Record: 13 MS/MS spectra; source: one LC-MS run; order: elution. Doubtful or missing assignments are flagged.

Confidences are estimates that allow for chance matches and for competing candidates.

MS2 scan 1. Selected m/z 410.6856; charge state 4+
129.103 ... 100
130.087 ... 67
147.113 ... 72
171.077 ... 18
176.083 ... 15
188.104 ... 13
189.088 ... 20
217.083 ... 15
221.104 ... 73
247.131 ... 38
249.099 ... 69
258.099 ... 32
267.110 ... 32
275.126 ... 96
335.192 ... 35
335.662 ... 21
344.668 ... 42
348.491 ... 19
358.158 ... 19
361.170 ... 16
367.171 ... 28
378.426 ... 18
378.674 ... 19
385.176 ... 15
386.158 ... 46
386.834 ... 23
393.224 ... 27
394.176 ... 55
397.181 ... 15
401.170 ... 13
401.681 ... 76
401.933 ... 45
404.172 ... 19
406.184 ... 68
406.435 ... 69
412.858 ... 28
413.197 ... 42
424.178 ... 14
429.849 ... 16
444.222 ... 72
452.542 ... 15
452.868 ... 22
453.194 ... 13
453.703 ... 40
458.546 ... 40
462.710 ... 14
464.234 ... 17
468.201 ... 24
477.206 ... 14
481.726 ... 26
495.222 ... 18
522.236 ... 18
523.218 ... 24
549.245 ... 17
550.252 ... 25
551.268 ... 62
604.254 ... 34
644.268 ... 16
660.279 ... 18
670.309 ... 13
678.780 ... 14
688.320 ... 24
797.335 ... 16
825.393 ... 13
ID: EHHHHHHHSESTK
P(correct): 99%
Modifications: none
Explained intensity: 62%
Protein: Methyl-CpG-binding protein 2 (Mecp2, Q9Z2D6)
Position in protein: 365-377
Protein's organism: Mus musculus
Measured neutral mass: 1638.713 Da
Assignments: y_1-18 (129.10), y_1-17 (130.09), y_1 (147.11), internal ST-18 (171.08), internal ST (189.09), internal SE (217.08), internal HH-28 (247.13), b_2-18 (249.10), b_2 (267.11), internal HH (275.13), y_3 (335.19), y_6-18^2 (335.66), y_6^2 (344.67), y_9^3 (367.17), y_12^4 (378.43), y_12^4 iso1 (378.67), b_3-18 (386.16), b_3 (404.17), prec-18^4 (406.18), prec-17^4 (406.44), y_10^3 (412.86), y_7^2 (413.20), y_11^3 (458.55), y_4 (464.23), y_8^2 (481.73), b_4-18 (523.22), internal HHHH (549.25), y_9^2 (550.25), y_5 (551.27), b_10-18^2 (644.27), b_5-18 (660.28), y_6-18 (670.31), y_6 (688.32), b_6-18 (797.34), y_7 (825.39)

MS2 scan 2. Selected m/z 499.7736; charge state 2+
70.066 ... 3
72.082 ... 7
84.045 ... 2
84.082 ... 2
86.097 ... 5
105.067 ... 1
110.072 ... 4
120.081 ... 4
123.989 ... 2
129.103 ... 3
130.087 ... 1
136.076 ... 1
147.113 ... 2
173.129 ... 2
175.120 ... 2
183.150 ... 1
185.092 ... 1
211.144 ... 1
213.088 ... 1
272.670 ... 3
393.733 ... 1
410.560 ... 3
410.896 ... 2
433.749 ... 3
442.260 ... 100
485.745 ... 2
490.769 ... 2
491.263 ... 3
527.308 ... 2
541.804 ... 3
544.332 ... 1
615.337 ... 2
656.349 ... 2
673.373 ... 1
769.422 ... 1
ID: DPLEGRVGR
P(correct): 99%
Modifications: none
Explained intensity: 80%
Protein: Malectin (Mlec, Q6ZQI3)
Position in protein: 69-77
Protein's organism: Mus musculus
Measured neutral mass: 997.533 Da
Assignments: immonium P (70.07), immonium V (72.08), immonium E-18 (84.05), immonium L/I (86.10), y_1 (175.12), internal PL-28 (183.15), a_2 (185.09), internal PL (211.14), b_2 (213.09), y_5^2 (272.67), y_7^2 (393.73), y_8-17^2 (433.75), y_8^2 (442.26), prec-18^2 (490.77), prec-17^2 (491.26), y_5-17 (527.31), y_5 (544.33), y_6-17 (656.35), y_6 (673.37)

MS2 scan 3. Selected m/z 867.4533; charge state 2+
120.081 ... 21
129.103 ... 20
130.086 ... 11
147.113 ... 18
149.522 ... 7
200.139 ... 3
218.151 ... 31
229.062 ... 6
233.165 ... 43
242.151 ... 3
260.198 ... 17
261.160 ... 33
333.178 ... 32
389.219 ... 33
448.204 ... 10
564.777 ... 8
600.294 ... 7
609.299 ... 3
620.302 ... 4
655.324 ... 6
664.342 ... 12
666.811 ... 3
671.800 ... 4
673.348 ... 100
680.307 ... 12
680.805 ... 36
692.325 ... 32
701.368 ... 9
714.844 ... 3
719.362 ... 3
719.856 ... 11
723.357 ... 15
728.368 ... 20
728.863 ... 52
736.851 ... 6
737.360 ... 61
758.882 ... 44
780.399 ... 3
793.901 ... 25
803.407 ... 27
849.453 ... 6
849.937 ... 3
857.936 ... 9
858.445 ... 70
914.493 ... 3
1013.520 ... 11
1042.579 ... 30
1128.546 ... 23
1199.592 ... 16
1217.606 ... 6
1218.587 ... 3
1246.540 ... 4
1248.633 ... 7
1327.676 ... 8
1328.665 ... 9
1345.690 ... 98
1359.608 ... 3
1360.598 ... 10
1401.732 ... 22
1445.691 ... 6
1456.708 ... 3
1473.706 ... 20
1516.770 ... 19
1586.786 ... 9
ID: FLQPGSQRKPFDDAK
P(correct): 99%
Modifications: none
Explained intensity: 67%
Protein: Glutathione S-transferase A3 (Gsta3, P30115)
Position in protein: 197-211
Protein's organism: Mus musculus
Measured neutral mass: 1732.892 Da
Assignments: immonium F (120.08), y_1-18 (129.10), y_1-17 (130.09), y_1 (147.11), y_2-18 (200.14), y_2 (218.15), a_2 (233.17), internal LQ (242.15), b_2 (261.16), y_3 (333.18), b_3 (389.22), y_4 (448.20), y_12-18^2 (664.34), y_12^2 (673.35), y_6 (692.33), b_12^2 (701.37), y_13-18^2 (728.37), y_13-17^2 (728.86), b_13^2 (758.88), prec-18^2 (858.45), b_8 (914.49), b_9 (1042.58), y_11 (1248.63), y_12-18 (1327.68), y_12-17 (1328.67), y_12 (1345.69), b_12 (1401.73), y_13-17 (1456.71), b_13 (1516.77)

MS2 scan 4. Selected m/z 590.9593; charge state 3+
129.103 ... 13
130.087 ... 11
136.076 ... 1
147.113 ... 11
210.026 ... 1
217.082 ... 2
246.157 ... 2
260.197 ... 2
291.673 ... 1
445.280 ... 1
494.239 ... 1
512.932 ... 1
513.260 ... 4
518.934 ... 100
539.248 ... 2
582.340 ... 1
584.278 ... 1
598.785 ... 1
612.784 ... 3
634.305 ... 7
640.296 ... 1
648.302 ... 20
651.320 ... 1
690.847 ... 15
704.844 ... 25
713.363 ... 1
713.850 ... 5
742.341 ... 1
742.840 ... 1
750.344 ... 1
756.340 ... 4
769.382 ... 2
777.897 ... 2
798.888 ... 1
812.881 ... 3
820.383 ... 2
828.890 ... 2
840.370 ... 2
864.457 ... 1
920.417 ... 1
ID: TDPRYSC(+57.02)QREFALK
P(correct): 90%
Modifications: carbamidomethylation on C7
Explained intensity: 59%
Measured neutral mass: 1769.856 Da
Assignments: y_1-18 (129.10), y_1-17 (130.09), immonium Y (136.08), y_1 (147.11), b_2 (217.08), y_2 (260.20), y_12^3 (518.93), y_10^2 (651.32), b_12^2 (756.34), y_12-17^2 (769.38), y_12^2 (777.90), b_13^2 (812.88)

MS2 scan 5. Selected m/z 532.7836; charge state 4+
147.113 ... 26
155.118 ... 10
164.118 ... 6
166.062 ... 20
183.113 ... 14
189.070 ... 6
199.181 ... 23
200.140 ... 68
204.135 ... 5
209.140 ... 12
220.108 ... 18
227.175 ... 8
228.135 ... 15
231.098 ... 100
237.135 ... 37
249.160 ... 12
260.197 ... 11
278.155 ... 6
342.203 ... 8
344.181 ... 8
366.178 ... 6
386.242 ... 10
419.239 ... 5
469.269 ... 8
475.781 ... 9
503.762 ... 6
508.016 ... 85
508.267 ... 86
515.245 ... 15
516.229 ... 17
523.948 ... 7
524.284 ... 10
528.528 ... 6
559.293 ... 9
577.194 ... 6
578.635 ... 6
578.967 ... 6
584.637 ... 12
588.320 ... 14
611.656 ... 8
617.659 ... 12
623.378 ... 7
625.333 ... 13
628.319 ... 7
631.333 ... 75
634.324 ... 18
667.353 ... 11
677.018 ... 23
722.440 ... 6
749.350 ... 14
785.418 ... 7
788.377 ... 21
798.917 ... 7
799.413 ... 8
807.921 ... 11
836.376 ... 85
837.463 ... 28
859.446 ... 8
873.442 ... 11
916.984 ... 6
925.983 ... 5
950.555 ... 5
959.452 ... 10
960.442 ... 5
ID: VHEELDRVIGRHQPPSMK
P(correct): 90%
Modifications: none
Explained intensity: 39%
Protein: Cytochrome P450 2C44 (Cyp2c23, E9Q5K4)
Position in protein: 327-344
Protein's organism: Mus musculus
Measured neutral mass: 2127.105 Da
Assignments: y_1 (147.11), a_2 (209.14), b_2 (237.14), y_2 (278.16), y_6^2 (344.18), b_3 (366.18), y_12^3 (469.27), y_17^4 (508.02), y_17^4 iso1 (508.27), b_13^3 (523.95), b_13^3 iso1 (524.28), prec-17^4 (528.53), y_5 (559.29), y_15^3 (588.32), b_16^3 (617.66), y_16^3 (631.33), y_17^3 (677.02), b_13^2 (785.42), b_16-18^2 (916.98), b_16^2 (925.98)

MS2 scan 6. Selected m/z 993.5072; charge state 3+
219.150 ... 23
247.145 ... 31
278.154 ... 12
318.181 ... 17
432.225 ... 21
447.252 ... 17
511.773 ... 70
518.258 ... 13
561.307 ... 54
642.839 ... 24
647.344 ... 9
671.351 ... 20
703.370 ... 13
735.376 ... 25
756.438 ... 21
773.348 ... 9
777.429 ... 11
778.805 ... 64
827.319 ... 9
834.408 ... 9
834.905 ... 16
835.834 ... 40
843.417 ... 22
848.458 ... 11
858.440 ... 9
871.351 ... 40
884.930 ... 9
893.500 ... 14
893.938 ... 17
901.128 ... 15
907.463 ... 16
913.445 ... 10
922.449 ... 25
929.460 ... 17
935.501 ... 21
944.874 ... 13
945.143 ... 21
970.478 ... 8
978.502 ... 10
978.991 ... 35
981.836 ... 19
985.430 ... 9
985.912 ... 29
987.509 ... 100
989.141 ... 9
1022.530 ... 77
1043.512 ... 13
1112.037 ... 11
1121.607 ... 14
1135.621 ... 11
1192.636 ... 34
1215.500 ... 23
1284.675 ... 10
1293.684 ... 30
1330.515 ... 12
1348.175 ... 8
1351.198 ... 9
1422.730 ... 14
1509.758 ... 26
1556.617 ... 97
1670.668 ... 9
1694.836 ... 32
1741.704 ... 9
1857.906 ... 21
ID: QRTGLSIHEVYGQSETGISSATLREMK
P(correct): 98%
Modifications: none
Explained intensity: 60%
Protein: Acyl-coenzyme A synthetase ACSM1, mitochondrial (Acsm1, Q91VA0)
Position in protein: 353-379
Protein's organism: Mus musculus
Measured neutral mass: 2977.500 Da
Assignments: y_2 (278.15), b_8^2 (447.25), b_9^2 (511.77), b_10^2 (561.31), b_11^2 (642.84), y_12^2 (647.34), b_12^2 (671.35), b_13^2 (735.38), b_7 (756.44), y_6 (777.43), b_15-18^2 (834.41), b_15-17^2 (834.91), b_15^2 (843.42), y_7 (848.46), b_16-18^2 (884.93), b_8 (893.50), b_16^2 (893.94), b_17-18^2 (913.45), b_17^2 (922.45), y_17^2 (929.46), y_8 (935.50), b_18-17^2 (970.48), b_18^2 (978.99), prec-18^3 (987.51), b_9 (1022.53), y_19^2 (1043.51), y_20^2 (1112.04), b_10 (1121.61), y_10 (1135.62), y_11 (1192.64), b_11 (1284.68), y_12 (1293.68), b_25^2 (1351.20), y_13 (1422.73), y_14 (1509.76), y_16 (1694.84), y_17 (1857.91)

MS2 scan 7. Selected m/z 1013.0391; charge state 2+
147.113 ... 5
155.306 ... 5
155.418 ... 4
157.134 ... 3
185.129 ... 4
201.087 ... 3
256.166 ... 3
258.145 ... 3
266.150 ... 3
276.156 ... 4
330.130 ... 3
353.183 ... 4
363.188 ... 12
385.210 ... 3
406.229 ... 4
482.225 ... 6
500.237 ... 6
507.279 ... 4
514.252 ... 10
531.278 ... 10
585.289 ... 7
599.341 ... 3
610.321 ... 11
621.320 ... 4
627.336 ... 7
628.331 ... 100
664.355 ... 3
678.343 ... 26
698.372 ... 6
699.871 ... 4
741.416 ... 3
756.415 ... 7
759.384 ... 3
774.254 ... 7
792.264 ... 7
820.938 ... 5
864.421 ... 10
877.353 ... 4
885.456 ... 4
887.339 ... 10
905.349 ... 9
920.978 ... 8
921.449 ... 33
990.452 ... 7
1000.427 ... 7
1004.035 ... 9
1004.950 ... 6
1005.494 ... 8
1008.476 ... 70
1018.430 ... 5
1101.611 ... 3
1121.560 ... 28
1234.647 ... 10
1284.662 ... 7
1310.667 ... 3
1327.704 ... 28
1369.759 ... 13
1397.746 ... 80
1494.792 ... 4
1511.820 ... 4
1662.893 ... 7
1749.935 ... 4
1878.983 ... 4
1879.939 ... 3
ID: AIAEELAPERGFLPPASEK
P(correct): 99%
Modifications: none
Explained intensity: 58%
Measured neutral mass: 2024.064 Da
Assignments: y_1 (147.11), a_2 (157.13), b_2 (185.13), internal AE (201.09), b_3 (256.17), y_2-18 (258.15), internal PPA (266.15), y_2 (276.16), internal AEE (330.13), internal PPAS (353.18), y_3 (363.19), b_4 (385.21), internal PPASE (482.23), b_5 (514.25), y_5 (531.28), a_6 (599.34), y_6-18 (610.32), b_6 (627.34), y_6 (628.33), y_12^2 (664.36), b_7 (698.37), y_13^2 (699.87), y_7 (741.42), y_14^2 (756.42), y_15^2 (820.94), y_16^2 (885.46), y_17^2 (920.98), prec-18^2 (1004.04), y_10 (1101.61), b_12 (1284.66), y_12-17 (1310.67), y_12 (1327.70), a_13 (1369.76), b_13 (1397.75), b_14 (1494.79), y_14 (1511.82), b_16 (1662.89), b_17 (1749.94)

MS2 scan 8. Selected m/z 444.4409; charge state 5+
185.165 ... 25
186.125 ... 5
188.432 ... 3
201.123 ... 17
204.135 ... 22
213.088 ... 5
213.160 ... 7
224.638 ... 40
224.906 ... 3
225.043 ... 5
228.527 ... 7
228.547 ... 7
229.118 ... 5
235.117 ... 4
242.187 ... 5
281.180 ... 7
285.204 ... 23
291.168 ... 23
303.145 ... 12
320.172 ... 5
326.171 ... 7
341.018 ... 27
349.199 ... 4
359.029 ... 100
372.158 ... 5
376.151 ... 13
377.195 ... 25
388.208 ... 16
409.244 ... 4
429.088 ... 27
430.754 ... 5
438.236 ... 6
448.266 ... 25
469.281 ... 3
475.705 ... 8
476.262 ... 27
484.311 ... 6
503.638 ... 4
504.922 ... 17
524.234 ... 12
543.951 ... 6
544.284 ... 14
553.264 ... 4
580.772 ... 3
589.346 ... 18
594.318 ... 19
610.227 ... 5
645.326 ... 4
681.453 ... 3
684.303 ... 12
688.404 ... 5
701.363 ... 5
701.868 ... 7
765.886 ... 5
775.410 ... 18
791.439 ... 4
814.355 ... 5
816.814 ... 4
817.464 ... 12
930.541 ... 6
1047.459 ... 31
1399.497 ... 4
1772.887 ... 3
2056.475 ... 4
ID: YRGVLVELKLPHEMDFSGK
P(correct): 99%
Modifications: none
Explained intensity: 41%
Protein: Glycine dehydrogenase (decarboxylating), mitochondrial (Gldc, Q91W43)
Position in protein: 244-262
Protein's organism: Mus musculus
Measured neutral mass: 2217.168 Da
Assignments: y_2-18 (186.13), y_2 (204.14), y_3 (291.17), b_2-17 (303.15), b_2 (320.17), a_3 (349.20), b_3 (377.20), y_4 (438.24), a_4 (448.27), b_12^3 (469.28), y_8^2 (475.71), b_4 (476.26), internal ELKL (484.31), y_9^2 (524.23), y_14^3 (543.95), y_5 (553.26), y_10^2 (580.77), b_5 (589.35), b_15^3 (594.32), internal PHEMD (610.23), y_6 (684.30), y_12^2 (701.36), y_12^2 iso1 (701.87), y_13^2 (765.89), b_7 (817.46), b_8 (930.54), y_9 (1047.46)

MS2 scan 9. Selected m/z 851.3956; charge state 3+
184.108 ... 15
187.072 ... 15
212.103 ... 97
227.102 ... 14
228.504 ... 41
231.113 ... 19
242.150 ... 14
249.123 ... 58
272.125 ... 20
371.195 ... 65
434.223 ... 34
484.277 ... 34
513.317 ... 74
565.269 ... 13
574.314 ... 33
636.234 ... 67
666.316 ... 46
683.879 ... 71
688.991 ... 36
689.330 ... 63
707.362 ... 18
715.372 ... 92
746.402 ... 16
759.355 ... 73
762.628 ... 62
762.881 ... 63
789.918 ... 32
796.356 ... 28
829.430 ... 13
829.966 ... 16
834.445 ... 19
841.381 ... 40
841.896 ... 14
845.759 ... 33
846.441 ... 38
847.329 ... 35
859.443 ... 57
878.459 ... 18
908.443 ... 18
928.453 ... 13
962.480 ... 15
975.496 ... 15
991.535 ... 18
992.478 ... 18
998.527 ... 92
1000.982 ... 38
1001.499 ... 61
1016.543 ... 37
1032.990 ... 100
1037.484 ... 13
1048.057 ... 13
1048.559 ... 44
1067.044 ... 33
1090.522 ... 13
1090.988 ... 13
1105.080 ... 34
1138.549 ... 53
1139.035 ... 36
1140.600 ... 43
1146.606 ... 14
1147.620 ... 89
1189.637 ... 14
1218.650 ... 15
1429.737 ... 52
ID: EFPNPEM(+15.99)FDPGHFLNGNGNFKK
P(correct): 60%
Next best: something unlisted (40%)
Measured neutral mass: 2551.165 Da
Assignments: a_2 (249.12), y_13^2 (715.37), y_20^3 (759.36), y_8 (878.46), y_9 (991.54), y_18-64^2 (1000.98), y_18^2 (1032.99), y_20^2 (1138.55), y_13 (1429.74)

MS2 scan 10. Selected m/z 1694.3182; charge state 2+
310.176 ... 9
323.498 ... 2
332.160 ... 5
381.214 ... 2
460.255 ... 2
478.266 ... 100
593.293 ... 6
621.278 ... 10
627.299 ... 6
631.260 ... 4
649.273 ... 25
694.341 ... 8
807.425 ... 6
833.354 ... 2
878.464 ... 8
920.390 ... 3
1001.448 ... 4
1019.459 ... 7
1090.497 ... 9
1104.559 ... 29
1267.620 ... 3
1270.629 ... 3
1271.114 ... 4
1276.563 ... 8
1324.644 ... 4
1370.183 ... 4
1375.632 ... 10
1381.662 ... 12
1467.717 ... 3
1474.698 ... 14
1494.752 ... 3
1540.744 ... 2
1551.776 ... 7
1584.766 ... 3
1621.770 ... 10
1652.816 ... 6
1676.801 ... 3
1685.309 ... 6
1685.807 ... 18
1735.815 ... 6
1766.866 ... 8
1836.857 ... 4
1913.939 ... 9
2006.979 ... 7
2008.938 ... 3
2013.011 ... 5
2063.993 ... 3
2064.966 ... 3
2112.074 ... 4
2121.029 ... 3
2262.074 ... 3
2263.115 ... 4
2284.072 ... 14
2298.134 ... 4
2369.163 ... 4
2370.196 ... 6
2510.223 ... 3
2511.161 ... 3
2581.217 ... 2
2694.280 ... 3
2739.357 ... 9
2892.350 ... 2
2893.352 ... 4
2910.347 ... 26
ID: GYSFGHPSSVAGEVVFNTGLGGYPEALTDPAYK
P(correct): 99%
Modifications: none
Explained intensity: 91%
Protein: Carbamoyl-phosphate synthase [ammonia], mitochondrial (Cps1, Q8C196)
Position in protein: 58-90
Protein's organism: Mus musculus
Measured neutral mass: 3386.622 Da
Assignments: y_2 (310.18), internal PAY (332.16), y_3 (381.21), y_4-18 (460.26), y_4 (478.27), y_5 (593.29), a_6 (621.28), internal PEALTD (627.30), b_6-18 (631.26), b_6 (649.27), y_6 (694.34), y_7 (807.43), b_8 (833.35), y_8 (878.46), b_9 (920.39), b_10-18 (1001.45), b_10 (1019.46), b_11 (1090.50), y_10 (1104.56), y_11 (1267.62), b_13 (1276.56), y_12 (1324.64), y_27^2 (1370.18), b_14 (1375.63), y_13 (1381.66), b_15 (1474.70), y_14 (1494.75), y_30^2 (1540.74), y_15 (1551.78), b_16 (1621.77), y_16 (1652.82), prec-18^2 (1685.31), prec-17^2 (1685.81), b_17 (1735.82), y_17 (1766.87), b_18 (1836.86), y_18 (1913.94), b_20 (2006.98), y_19 (2013.01), b_21 (2063.99), y_20 (2112.07), b_23 (2284.07), y_22 (2298.13), y_23 (2369.16), b_26 (2581.22), b_27 (2694.28), y_27 (2739.36), b_29-18 (2892.35), b_29-17 (2893.35), b_29 (2910.35)

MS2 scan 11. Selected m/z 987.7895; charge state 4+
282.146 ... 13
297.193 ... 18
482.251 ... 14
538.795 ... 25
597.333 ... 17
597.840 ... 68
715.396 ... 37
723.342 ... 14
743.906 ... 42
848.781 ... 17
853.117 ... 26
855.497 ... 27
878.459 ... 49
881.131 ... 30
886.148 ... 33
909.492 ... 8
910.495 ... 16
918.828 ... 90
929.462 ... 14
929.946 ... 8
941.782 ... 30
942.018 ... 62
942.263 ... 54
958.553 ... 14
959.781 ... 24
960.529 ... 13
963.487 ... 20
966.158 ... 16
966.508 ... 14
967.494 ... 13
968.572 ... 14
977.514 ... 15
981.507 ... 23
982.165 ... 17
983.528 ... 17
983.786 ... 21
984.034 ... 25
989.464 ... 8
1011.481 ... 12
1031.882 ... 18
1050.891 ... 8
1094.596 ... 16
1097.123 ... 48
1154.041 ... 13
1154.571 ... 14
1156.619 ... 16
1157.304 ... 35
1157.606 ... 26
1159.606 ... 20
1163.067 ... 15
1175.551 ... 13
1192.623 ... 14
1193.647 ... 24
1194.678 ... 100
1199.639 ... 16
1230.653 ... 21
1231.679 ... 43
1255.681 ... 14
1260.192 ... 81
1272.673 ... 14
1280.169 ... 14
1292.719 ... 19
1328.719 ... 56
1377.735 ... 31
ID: (+42.01)-AAPAKGENLSLVVHGPGDIRLENYPIPELGPNDVLLK
P(correct): 90%
Modifications: acetylation on the N-terminus
Explained intensity: 66%
Protein: Sorbitol dehydrogenase (Sord, Q64442)
Position in protein: 2-38
Protein's organism: Mus musculus
Measured neutral mass: 3947.129 Da
Assignments: b_3 (282.15), internal PAK (297.19), b_10-18^2 (482.25), b_11-18^2 (538.80), b_12^2 (597.33), y_11^2 (597.84), b_14^2 (715.40), b_15^2 (743.91), b_24^3 (848.78), y_8 (855.50), b_18^2 (878.46), b_25^3 (881.13), y_24^3 (886.15), b_26^3 (918.83), b_10-18 (963.49), y_9 (968.57), b_10 (981.51), prec-17^4 (983.53), prec-17^4 iso1 (983.79), prec-17^4 iso2 (984.03), b_29^3 (1031.88), b_30^3 (1050.89), b_11 (1094.60), y_19^2 (1097.12), y_32^3 (1156.62), b_33^3 (1159.61), b_34^3 (1192.62), b_12 (1193.65), y_11 (1194.68), y_22^2 (1231.68), y_23^2 (1260.19), b_24^2 (1272.67), b_13 (1292.72), y_24^2 (1328.72), b_26^2 (1377.74)

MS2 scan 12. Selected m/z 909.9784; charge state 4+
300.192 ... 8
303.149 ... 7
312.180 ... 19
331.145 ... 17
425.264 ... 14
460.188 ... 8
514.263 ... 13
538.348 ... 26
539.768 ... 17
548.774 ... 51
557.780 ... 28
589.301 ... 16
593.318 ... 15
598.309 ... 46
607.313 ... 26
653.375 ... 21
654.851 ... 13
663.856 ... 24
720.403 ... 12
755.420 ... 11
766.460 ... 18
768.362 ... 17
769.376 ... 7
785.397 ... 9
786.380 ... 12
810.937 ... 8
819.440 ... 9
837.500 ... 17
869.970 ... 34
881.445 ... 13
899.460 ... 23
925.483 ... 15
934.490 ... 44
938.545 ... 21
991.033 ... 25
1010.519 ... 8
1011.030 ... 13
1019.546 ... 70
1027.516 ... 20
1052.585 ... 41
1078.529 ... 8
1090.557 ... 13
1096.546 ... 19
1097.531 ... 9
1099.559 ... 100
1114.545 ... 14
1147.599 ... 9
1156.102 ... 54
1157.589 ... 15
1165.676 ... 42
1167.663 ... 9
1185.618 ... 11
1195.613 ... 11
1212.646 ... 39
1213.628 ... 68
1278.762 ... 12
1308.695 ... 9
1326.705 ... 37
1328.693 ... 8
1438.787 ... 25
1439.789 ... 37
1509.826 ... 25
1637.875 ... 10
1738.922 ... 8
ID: ELDGRSQLQSVLLC(+57.02)GIETQAC(+57.02)ILNTALDLLHR
P(correct): 99%
Modifications: carbamidomethylation on C14 and carbamidomethylation on C21
Explained intensity: 91%
Protein: Isochorismatase domain-containing protein 2A (Isoc2a, P85094)
Position in protein: 94-125
Protein's organism: Mus musculus
Measured neutral mass: 3635.884 Da
Assignments: internal SVL (300.19), y_2 (312.18), internal LC(+57.02)G (331.15), y_3 (425.26), internal C(+57.02)GIE (460.19), b_9^2 (514.26), y_4 (538.35), b_10-18^2 (548.77), b_10^2 (557.78), b_11-18^2 (598.31), b_11^2 (607.31), y_5 (653.38), b_12-18^2 (654.85), b_12^2 (663.86), b_13^2 (720.40), y_13^2 (755.42), y_6 (766.46), b_7-18 (768.36), b_7 (786.38), y_14-17^2 (810.94), y_14^2 (819.44), y_7 (837.50), y_15^2 (869.97), b_8-18 (881.45), b_8 (899.46), y_16-18^2 (925.48), y_16^2 (934.49), y_8 (938.55), y_17^2 (991.03), y_18-17^2 (1011.03), y_18^2 (1019.55), b_9 (1027.52), y_9 (1052.59), y_19-18^2 (1090.56), b_10-18 (1096.55), b_10-17 (1097.53), y_19^2 (1099.56), b_10 (1114.55), y_20^2 (1156.10), y_10 (1165.68), a_11 (1185.62), b_11-18 (1195.61), y_21^2 (1212.65), b_11 (1213.63), y_11 (1278.76), b_12-18 (1308.70), b_12 (1326.71), y_12 (1438.79), b_13 (1439.79), y_13 (1509.83), y_14 (1637.88), y_15 (1738.92)

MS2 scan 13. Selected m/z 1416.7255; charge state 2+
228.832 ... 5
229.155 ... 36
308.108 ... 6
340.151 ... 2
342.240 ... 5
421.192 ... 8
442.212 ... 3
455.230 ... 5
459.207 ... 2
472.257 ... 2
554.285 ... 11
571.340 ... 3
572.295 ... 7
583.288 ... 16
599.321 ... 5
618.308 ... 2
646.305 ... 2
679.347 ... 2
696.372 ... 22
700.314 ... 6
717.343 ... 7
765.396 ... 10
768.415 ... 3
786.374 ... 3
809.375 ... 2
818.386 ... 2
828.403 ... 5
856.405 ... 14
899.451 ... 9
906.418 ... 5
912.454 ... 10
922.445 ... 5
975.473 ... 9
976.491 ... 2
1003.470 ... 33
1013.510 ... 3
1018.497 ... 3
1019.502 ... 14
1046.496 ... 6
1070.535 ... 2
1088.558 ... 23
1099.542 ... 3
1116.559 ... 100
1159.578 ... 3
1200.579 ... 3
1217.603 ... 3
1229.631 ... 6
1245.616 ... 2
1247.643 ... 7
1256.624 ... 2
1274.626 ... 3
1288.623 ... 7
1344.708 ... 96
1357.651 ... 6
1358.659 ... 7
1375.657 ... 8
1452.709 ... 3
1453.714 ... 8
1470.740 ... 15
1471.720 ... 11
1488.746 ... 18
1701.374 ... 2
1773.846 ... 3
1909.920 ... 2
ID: EIDITPVMNGFASLPPPYQLC(+57.02)FIPL
P(correct): 99%
Modifications: carbamidomethylation on C21
Explained intensity: 50%
Protein: Cytochrome P450 2C29 (Cyp2c29, Q64458)
Position in protein: 466-490
Protein's organism: Mus musculus
Measured neutral mass: 2831.436 Da
Assignments: y_2 (229.16), b_3-18 (340.15), y_3 (342.24), internal LC(+57.02)F (421.19), internal PVMN (442.21), internal PPPY (455.23), b_5-18 (554.29), b_5 (572.30), internal PPPYQ (583.29), internal PPYQL (599.32), internal PVMNGF (646.31), internal PPPYQL (696.37), b_7 (768.42), b_8 (899.45), b_9 (1013.51), b_10 (1070.54), b_11-17 (1200.58), b_11 (1217.60), y_10 (1247.64), b_12 (1288.62), y_11 (1344.71), b_13-18 (1357.65), b_13-18 iso1 (1358.66), b_13 (1375.66), b_14-18 (1470.74), b_14-17 (1471.72), b_14 (1488.75)

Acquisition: Sample species: Mus musculus. Sample conditions: material: primary hepatocytes; genotype: liver-specific Cluh knockout. The peptides result from digestion with trypsin. Instrument: Q Exactive (fragmentation by HCD).